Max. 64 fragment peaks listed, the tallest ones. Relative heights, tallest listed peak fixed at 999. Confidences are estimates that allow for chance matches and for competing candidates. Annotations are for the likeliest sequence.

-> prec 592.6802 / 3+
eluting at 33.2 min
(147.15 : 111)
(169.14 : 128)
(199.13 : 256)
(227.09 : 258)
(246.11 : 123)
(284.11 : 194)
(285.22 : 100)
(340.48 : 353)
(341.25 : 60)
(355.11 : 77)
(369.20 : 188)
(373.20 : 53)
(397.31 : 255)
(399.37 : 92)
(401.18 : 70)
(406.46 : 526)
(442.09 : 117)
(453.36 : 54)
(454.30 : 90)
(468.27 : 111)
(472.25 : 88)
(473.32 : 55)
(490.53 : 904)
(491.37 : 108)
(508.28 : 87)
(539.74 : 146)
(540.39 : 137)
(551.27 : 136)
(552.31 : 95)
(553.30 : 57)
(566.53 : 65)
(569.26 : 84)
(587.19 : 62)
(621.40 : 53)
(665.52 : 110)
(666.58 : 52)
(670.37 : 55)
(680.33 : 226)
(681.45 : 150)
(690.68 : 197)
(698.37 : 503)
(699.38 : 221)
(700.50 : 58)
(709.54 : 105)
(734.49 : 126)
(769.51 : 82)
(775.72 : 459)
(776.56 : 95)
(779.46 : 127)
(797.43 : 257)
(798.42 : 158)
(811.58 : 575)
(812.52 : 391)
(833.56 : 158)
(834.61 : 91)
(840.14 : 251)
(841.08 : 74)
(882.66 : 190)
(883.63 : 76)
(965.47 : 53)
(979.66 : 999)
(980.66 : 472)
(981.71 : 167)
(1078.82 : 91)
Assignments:
- y1+ +K, 147.15
- y2+ +V, 246.11
- y4+ +II, 472.25
- y7+ +PNK, 811.58
- y7++, 406.46
- y8+ +A, 882.66
- y8++, 442.09
- y9+ +P, 979.66
- y9++, 490.53
- y10+ +V, 1078.82
- y10++, 539.74
- y13++ +ATE, 690.68
- y15++ +GI, 775.72
- y16++ +E, 840.14
- b2+ +PE, 227.09
- b3+ +G, 284.11
- b4+ +I, 397.31
- b5+ +A, 468.27
- b6+ +T, 569.26
- b7+ +E, 698.37
- b8+ +V, 797.43
- b8++, 399.37
- b10+ +PA, 965.47
- b14++, 709.54
- b6-H2O+, 551.27
- b7-H2O+, 680.33
- b8-H2O+, 779.46
- a2+, 199.13
- a4+, 369.20
- a7+, 670.37
- b7+ iso1, 699.38
- b8+ iso1, 798.42
- y8+ iso1, 883.63
- y9+ iso1, 980.66
Candidate peptides: {"PEGIATEVPAPNKIIVK": "99%"}
Molecular formula: C81H138N20O24
Precursor mass error: -0.3 ppm
Explained intensity: 73%
Protein: Large ribosomal subunit protein uL6 (rplF, B8I7Z4)
Protein's organism: Ruminiclostridium cellulolyticum
Order taken from the database: P11-K13

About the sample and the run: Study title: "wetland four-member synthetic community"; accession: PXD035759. The sample: organism: Ruminiclostridium cellulolyticum + Desulfovibrio vulgaris + Methanospirillum hungatei + Methanosaeta concilii; strain: H10 + Hildenborough + JF-1 + GP6; material: cells (quad-culture cell pellet); medium: modified VM medium with 10 g/L cellulose. Protease used: trypsin. Data were collected with HCD fragmentation on LTQ Orbitrap Elite. Low-resolution MS/MS; allow 0.5 m/z on fragment masses.